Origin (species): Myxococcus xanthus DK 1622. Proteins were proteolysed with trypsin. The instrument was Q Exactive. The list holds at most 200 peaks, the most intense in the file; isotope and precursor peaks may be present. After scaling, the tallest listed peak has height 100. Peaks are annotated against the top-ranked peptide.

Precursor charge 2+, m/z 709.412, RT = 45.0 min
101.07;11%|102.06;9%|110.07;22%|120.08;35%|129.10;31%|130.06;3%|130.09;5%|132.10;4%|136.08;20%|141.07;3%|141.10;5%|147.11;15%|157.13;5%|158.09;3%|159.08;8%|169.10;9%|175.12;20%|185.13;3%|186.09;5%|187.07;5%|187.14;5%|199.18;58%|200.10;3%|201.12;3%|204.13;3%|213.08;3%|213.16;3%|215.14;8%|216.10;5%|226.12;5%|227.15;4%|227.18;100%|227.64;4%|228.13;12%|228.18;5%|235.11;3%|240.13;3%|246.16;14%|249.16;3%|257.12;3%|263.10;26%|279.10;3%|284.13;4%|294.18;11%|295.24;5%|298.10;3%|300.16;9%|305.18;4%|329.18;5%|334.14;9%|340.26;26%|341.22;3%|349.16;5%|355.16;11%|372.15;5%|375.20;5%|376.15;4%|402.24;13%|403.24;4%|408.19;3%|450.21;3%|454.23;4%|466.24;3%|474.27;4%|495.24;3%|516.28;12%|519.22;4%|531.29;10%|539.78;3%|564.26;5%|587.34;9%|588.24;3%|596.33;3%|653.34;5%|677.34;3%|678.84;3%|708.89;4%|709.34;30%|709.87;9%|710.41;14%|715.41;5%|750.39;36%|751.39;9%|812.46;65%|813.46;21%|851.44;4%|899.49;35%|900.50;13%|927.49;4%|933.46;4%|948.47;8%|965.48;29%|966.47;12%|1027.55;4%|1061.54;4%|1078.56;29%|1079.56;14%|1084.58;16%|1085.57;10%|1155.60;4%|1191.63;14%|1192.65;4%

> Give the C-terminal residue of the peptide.
Lysine [K].

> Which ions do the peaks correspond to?
* 227.18 = b2
* 199.18 = a2
* 750.39 = y7
* 129.10 = y1-H2O
* 965.48 = y9
* 1078.56 = y10
* 340.26 = b3
* 110.07 = imm. H
* 147.11 = y1
* 1079.56 = y10 isotope
* 402.24 = y4
* 516.28 = y5
* 751.39 = y7 isotope
* 349.16 = internal-PHN
* 130.09 = y1-NH3
* 329.18 = internal-LNT
* 653.34 = y6
* 228.18 = b2 isotope
* 851.44 = y8
* 1061.54 = y10-NH3
* 305.18 = y3
* 403.24 = y4 isotope
* 539.78 = y10++
* 204.13 = y2
* 341.22 = internal-ILN
* 596.33 = y11++

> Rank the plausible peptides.
LLILNTPHNPTGK [firm]

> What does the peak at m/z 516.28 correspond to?
Assignment for m/z 516.28: y5, i.e. the last 5 residues (NPTGK), charge 1+.

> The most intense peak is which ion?
It is b2 at m/z 227.18: the first 2 residues (LL), charge 1+.